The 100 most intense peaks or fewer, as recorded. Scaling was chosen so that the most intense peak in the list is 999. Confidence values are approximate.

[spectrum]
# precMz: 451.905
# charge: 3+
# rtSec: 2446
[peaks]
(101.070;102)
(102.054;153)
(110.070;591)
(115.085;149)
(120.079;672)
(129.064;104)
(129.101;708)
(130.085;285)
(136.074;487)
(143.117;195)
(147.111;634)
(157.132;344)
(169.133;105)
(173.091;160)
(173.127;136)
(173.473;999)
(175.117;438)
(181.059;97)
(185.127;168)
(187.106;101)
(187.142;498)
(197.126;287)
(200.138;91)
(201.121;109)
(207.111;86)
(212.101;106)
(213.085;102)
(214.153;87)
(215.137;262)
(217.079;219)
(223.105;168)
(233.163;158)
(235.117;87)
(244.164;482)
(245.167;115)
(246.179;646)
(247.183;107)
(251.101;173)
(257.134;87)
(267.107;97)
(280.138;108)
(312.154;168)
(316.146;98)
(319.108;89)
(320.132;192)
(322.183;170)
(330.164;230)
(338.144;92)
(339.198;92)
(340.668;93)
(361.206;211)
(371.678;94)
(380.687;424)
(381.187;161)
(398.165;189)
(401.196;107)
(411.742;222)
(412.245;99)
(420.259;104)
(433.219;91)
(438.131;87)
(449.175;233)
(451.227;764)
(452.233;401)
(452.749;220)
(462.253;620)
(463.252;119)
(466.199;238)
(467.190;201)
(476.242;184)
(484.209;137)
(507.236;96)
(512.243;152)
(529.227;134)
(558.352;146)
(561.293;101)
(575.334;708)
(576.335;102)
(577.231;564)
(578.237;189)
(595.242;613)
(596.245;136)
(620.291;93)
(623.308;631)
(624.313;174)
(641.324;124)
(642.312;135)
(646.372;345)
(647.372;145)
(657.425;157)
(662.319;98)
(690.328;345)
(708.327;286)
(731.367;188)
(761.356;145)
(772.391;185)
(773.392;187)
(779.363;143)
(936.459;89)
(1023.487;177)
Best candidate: EAHEQLAITDVK
Posterior probability: 0.99
Other candidates: n/a
Modified residues: none; Matched intensity: 38%; Protein match: Nucleolar protein 58 (H4Q32_011804, A0ABQ8MKC3); Protein positions: 122-133; Precursor neutral mass: 1352.693 Da; Residues whose order the peaks leave open: E1-H3, E4-Q5
Interpreted peaks: 101.070 is imm. Q; 102.054 is a1; 110.070 is imm. H; 129.101 is y1-H2O; 130.085 is y1-NH3; 147.111 is y1; 173.091 is a2; 246.179 is y2; 247.183 is y2 13C; 312.154 is int(ITD-H2O); 316.146 is int(TDV); 320.132 is b3-H2O; 330.164 is int(ITD); 338.144 is b3; 361.206 is y3; 449.175 is b4-H2O; 462.253 is y4; 463.252 is y4 13C; 466.199 is int(AHEQ); 575.334 is y5; 576.335 is y5 13C; 577.231 is b5-H2O; 578.237 is b5-H2O 13C; 595.242 is b5; 596.245 is b5 13C; 646.372 is y6; 647.372 is y6 13C; 708.327 is b6; 761.356 is b7-H2O; 779.363 is b7

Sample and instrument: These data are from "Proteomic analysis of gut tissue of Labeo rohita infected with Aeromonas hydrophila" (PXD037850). Species of origin: Labeo rohita. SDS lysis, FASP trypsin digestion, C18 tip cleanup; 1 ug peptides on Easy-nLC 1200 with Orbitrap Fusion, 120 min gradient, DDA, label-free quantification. Sample conditions: material: intestine tissue; treatment: vehicle (PBS injection); time: 48 hours post infection. The protease used was trypsin. Peptides were fragmented with HCD and the spectra were recorded on Orbitrap Fusion.